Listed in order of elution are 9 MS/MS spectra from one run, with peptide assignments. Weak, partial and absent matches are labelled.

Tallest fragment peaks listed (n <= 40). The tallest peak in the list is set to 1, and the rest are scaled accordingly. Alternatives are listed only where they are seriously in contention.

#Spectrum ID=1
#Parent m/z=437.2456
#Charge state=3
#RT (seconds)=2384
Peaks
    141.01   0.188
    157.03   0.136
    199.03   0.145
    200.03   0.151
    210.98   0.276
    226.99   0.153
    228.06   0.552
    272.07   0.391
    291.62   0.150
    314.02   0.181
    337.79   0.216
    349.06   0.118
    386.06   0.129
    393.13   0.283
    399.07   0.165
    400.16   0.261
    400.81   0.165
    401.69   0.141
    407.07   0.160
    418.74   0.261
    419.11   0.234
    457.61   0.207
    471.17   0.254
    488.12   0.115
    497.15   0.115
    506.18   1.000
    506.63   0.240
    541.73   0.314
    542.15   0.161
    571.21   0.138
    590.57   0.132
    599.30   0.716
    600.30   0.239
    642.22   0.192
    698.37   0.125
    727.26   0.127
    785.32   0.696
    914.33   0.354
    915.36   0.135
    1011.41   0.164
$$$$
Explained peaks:
157.03 y1-H2O
200.03 a2
210.98 b2-NH3
228.06 b2
272.07 y2
471.17 y9++
506.18 y10++
541.73 y11++
571.21 y5
599.30 y12++
642.22 y6
1011.41 y10
Candidate peptides:
* LNAAVQAALADPR, 0.98
Modified residues: none; Elemental formula: C56H96N18O18; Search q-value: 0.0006; Measured neutral mass: 1308.715 Da

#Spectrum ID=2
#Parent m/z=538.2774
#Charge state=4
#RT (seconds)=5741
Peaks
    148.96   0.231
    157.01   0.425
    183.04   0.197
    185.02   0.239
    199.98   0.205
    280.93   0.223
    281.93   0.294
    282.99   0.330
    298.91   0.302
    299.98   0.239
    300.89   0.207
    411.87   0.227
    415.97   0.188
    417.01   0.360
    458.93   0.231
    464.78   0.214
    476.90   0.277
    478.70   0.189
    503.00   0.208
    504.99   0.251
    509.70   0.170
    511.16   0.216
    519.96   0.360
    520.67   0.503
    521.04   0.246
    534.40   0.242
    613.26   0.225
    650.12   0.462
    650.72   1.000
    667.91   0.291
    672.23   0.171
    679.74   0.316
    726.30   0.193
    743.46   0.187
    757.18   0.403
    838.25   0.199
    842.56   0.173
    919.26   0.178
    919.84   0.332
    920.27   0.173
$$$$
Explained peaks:
157.01 a2
185.02 b2
298.91 y6++
679.74 y19+++
726.30 y13++
838.25 y8
919.84 y17++
Candidate peptides:
* IAQGNDTLYKHALEGFTGSK, 0.90
Modified residues: none; Elemental formula: C95H148N26O31; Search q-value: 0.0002; Measured neutral mass: 2149.080 Da

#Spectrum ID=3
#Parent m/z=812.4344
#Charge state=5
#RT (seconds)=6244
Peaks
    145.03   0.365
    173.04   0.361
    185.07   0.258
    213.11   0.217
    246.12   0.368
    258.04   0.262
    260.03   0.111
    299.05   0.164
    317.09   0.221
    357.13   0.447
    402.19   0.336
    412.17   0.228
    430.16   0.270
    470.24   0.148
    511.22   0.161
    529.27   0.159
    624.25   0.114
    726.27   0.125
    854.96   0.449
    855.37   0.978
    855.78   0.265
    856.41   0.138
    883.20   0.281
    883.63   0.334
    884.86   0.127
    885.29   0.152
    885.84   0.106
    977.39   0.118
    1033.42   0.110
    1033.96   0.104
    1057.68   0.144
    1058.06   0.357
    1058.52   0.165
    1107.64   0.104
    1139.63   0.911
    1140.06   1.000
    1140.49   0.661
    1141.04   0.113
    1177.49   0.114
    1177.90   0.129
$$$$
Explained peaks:
145.03 a2
173.04 b2
246.12 y2
260.03 b3
299.05 b4-H2O
317.09 b4
402.19 a5
412.17 b5-H2O
430.16 b5
511.22 b6-H2O
529.27 b6
624.25 b7-H2O
883.20 b18++
1033.96 y20++
1058.52 b32+++
1139.63 y33+++
1177.49 y34+++
Candidate peptides:
* TASGIVIPDNAAEKPDQGEVLAIGPGKKDDKGNNIALDVK, 0.90
Modified residues: none; Elemental formula: C175H293N49O61; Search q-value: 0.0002; Measured neutral mass: 4057.136 Da

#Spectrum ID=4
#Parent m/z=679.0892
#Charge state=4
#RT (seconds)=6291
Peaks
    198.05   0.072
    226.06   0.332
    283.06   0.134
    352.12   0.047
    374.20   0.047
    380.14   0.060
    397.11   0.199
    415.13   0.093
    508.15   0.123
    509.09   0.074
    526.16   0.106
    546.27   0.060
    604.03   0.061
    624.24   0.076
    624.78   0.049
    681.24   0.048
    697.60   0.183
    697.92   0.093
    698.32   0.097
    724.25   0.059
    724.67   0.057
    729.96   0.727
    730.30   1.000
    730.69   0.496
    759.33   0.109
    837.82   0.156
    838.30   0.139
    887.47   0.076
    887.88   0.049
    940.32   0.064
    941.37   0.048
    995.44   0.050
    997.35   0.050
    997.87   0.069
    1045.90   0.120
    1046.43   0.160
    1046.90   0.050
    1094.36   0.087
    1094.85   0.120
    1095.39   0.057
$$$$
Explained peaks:
226.06 b3-H2O
283.06 b4-H2O
374.20 y3
508.15 b6-H2O
526.16 b6
546.27 y5
624.24 y11++
697.60 y19+++
730.30 y20+++
759.33 y7
837.82 y15++
887.47 y16++
940.32 b10
941.37 b10 isotope
995.44 y9
997.35 y18++
1046.43 y19++
1094.85 y20++
Candidate peptides:
* EGGGPQPPGYVSNLLHDHVNVGDQVK, 0.90
Modified residues: none; Elemental formula: C118H181N35O39; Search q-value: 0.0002; Measured neutral mass: 2712.328 Da

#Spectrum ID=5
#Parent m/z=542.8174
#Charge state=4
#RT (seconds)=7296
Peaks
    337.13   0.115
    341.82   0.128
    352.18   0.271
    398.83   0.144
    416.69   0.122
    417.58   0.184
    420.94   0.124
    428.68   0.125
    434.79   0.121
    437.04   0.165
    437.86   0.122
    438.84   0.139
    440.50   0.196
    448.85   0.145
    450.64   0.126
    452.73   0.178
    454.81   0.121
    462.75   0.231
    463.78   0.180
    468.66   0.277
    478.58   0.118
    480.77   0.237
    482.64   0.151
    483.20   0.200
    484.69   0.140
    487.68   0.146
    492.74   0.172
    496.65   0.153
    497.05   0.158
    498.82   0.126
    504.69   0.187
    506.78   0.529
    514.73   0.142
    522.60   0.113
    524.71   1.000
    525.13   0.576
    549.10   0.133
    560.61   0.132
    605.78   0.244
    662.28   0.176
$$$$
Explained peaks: -
Candidate peptides:
* AKM[Oxidation]VEGVNILANAVKVTLGPK, 0.60
Measured neutral mass: 2167.240 Da

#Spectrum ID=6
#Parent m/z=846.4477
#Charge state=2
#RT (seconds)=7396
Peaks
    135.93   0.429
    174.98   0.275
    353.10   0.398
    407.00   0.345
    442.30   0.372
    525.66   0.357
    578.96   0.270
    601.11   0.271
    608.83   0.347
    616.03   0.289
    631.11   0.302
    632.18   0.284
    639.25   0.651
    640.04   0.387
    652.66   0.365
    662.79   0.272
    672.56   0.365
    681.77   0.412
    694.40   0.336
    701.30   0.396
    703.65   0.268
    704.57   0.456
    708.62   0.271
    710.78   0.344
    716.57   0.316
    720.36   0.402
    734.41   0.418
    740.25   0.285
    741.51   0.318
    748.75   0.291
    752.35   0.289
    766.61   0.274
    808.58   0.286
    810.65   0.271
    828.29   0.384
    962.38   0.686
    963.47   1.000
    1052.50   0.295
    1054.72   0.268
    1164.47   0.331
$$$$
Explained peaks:
135.93 Y immonium
174.98 y1
353.10 b4
631.11 b6
639.25 y6
734.41 y14++ or y7-H2O
752.35 y7
962.38 y9
Candidate peptides:
* [Gln->pyro-Glu]-QLAGYDVPLIGVNHGR, 0.80
Measured neutral mass: 1690.881 Da

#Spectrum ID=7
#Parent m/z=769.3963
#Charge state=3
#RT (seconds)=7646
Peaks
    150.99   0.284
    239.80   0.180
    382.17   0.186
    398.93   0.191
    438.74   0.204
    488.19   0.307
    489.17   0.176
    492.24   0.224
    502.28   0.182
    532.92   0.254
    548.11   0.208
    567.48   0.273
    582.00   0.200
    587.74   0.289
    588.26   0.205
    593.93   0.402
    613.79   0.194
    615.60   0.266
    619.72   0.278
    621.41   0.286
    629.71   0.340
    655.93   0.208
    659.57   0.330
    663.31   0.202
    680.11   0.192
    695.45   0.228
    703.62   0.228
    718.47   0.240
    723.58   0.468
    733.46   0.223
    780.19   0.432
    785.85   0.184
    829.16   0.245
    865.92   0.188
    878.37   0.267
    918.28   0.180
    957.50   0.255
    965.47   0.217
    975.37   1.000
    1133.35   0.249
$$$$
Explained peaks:
488.19 y9++
492.24 y4-H2O
567.48 b12++
587.74 y11++
615.60 y12++
680.11 b7 or y13++
878.37 y8
975.37 y9
1133.35 b12
Candidate peptides:
* VAFAGYAVPAEGVVPPGVDYAEK, 0.60
Measured neutral mass: 2305.167 Da

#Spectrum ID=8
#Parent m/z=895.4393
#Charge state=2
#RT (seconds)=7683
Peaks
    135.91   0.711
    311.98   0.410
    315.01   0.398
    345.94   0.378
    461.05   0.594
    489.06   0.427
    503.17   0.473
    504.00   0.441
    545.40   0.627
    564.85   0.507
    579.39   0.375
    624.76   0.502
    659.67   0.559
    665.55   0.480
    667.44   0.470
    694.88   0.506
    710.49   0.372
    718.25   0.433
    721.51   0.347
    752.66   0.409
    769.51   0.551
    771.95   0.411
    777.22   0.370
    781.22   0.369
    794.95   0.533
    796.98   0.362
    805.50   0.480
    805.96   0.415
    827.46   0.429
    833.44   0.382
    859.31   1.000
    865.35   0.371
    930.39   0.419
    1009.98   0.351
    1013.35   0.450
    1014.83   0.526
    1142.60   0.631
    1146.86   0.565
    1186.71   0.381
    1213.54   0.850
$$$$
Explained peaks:
489.06 b4-NH3
545.40 y6
777.22 b7
859.31 b8-NH3
1013.35 y11
1142.60 y12
1213.54 y13
Candidate peptides:
* QDDFAAEVAAQVAAAQKG, 0.90
Modified residues: none; Elemental formula: C76H120N22O28; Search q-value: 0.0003; Measured neutral mass: 1788.864 Da

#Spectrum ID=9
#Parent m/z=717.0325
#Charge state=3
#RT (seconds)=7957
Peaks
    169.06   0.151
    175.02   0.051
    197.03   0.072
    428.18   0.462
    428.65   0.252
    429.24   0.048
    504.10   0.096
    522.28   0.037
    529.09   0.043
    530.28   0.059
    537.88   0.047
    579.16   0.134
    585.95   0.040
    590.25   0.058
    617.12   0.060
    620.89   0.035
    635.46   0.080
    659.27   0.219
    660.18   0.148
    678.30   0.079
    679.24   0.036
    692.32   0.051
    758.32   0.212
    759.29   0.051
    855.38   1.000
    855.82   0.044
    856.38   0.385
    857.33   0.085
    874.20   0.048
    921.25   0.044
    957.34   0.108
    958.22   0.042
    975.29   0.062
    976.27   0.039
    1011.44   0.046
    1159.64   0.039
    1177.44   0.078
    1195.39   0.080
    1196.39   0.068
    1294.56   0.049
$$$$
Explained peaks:
175.02 y1
428.18 y7++
504.10 b5
530.28 y4
579.16 y10-NH3++ or y10-H2O++
617.12 b6
659.27 y5
758.32 y6
759.29 y6 isotope
855.38 y7
874.20 b8
957.34 b9-H2O
958.22 b9-H2O isotope
975.29 b9
976.27 b9 isotope
1011.44 y9
1177.44 b11-H2O
1195.39 b11
1196.39 b11 isotope
1294.56 b12
Candidate peptides:
* [Gln->pyro-Glu]-QYGGDIKETYGVPVEEILR, 0.99
Modified residues: cyclisation to pyroglutamate on the N-terminus; Elemental formula: C97H149N23O32; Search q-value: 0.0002; Measured neutral mass: 2148.076 Da

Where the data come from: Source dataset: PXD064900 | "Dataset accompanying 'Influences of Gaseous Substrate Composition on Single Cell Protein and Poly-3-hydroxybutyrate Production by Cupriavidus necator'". The sample originates from Cupriavidus necator H16. Cupriavidus necator was grown in bioreactors on different H2:CO2 gas ratios (1:1, 3:1, 8:1) to study single cell protein and PHB production. Cell pellets were sampled on days 0, 1 and 7 for label-free proteomics to compare protein expression across gas ratios and time. Cell lysis and trypsin digestion by pressure cycling; nanoLC 240 min on Ultimate 3000 with Orbitrap Fusion Lumos, data-dependent OT-IT acquisition; label-free quantification in Proteome Discoverer. Protease used: trypsin. For these measurements the instrument was Orbitrap Fusion Lumos. Low-resolution MS/MS; allow 0.5 m/z on fragment masses.